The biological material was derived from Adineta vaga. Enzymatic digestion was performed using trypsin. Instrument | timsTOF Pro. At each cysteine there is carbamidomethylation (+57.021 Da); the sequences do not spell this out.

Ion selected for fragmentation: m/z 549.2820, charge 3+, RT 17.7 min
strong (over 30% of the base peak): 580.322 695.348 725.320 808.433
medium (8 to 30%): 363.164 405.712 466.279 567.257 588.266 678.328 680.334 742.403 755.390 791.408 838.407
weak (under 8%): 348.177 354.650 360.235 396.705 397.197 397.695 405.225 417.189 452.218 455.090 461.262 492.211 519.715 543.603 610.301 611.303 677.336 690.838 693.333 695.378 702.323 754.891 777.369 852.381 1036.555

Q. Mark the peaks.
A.
y3 +YRK 466.279
y4 +N 580.322
y5 +D 695.348
y5²⁺ 348.177
y6 +L 808.433
y7²⁺ +L 461.262
y8 +D 1036.555
y11²⁺ +DTQ 690.838
y12²⁺ +K 754.891
b5 610.301
b6 +D 725.320
b6²⁺ 363.164
b7 +L 838.407
y5-H2O 677.336
y5-NH3 678.328
y6-NH3 791.408
b6-NH3²⁺ 354.650
prec-NH3³⁺ 543.603
y12²⁺ M+1 755.390

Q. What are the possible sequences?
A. HKDTQDLLDNYRK (99%)